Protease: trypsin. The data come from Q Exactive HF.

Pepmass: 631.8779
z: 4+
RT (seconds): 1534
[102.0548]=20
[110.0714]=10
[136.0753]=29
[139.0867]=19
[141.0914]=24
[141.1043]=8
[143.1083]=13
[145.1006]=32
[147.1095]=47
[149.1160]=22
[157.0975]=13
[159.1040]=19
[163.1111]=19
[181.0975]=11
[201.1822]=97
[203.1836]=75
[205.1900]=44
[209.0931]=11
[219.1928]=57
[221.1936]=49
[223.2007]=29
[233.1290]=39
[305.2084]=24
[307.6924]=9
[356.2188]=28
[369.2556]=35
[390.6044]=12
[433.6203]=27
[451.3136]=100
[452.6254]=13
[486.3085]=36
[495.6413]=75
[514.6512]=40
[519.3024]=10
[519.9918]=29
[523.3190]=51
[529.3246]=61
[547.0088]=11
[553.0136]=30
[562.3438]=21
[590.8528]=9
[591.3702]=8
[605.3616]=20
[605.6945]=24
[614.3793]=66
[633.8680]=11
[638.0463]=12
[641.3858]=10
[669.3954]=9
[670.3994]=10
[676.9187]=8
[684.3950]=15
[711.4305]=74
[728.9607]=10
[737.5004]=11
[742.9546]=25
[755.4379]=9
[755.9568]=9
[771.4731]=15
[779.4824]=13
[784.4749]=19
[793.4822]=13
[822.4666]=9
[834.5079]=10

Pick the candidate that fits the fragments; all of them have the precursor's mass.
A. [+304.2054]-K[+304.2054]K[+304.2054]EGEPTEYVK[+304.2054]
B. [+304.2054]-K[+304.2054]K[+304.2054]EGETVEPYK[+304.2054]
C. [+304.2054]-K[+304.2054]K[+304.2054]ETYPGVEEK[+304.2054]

The answer is B. Series b and y, matched ions: 8 for A, 16 for B and 5 for C.

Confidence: 99%
Peak identities:
m/z 102.0548: immonium E
m/z 136.0753: immonium Y
m/z 305.2084: tag ion
m/z 307.6924: y2^2
m/z 356.2188: y3^2
m/z 369.2556: b1^2
m/z 390.6044: b2^3
m/z 433.6203: b3^3
m/z 451.3136: y1
m/z 452.6254: b4^3
m/z 495.6413: b5^3
m/z 529.3246: b6^3
m/z 562.3438: b7^3
m/z 605.3616: b8^3
m/z 605.6945: b8^3 M+1
m/z 614.3793: y2
m/z 711.4305: y3
m/z 737.5004: b1
m/z 742.9546: b5^2
m/z 784.4749: b6-18^2
m/z 793.4822: b6^2
m/z 822.4666: y4-18
m/z 834.5079: b7-17^2